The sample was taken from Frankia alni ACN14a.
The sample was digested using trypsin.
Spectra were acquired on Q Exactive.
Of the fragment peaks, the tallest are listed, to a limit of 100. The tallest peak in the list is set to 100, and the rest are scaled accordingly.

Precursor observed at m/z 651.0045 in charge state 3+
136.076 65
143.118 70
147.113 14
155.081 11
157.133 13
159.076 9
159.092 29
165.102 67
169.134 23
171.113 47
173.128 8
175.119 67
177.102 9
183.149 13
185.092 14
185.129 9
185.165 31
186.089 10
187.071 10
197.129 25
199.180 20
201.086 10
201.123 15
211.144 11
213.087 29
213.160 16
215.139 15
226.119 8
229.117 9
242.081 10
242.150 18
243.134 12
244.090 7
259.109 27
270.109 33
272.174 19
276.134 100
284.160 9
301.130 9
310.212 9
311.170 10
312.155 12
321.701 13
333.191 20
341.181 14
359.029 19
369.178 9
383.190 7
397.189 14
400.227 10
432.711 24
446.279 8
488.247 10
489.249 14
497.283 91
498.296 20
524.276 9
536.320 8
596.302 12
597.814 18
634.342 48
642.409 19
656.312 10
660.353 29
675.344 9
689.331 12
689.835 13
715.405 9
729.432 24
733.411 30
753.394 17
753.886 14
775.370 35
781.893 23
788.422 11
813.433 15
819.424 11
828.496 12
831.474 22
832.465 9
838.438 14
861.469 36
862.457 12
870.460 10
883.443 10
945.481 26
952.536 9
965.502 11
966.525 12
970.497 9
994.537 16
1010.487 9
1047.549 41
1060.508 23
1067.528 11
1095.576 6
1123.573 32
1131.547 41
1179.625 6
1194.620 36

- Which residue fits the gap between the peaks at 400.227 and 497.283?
  The peaks are 97.056 apart, matching proline (P) with residue mass 97.053.

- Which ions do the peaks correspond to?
  immonium W = 159.092 | y1 = 175.119 | internal PGA = 226.119 | b2-NH3 = 259.109 | internal GPD = 270.109 | y2 = 272.174 | b2 = 276.134 | internal PDV = 312.155 | internal GPDV = 369.178 | internal LGPD = 383.190 | y4 = 400.227 | y5 = 497.283 | y9²⁺ = 524.276 | y10²⁺ = 597.814 | y6 = 634.342 | y7 = 733.411 | y13²⁺ = 753.394 | y14²⁺ = 781.893 | y15²⁺ = 838.438 | y8 = 861.469 | y9 = 1047.549 | y10 = 1194.620

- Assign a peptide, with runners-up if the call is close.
  FQLGPDVFWQVHPGAPR, 99%

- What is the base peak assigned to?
  Ion b2 is the peak at m/z 276.134: the first 2 residues (FQ), charge 1+.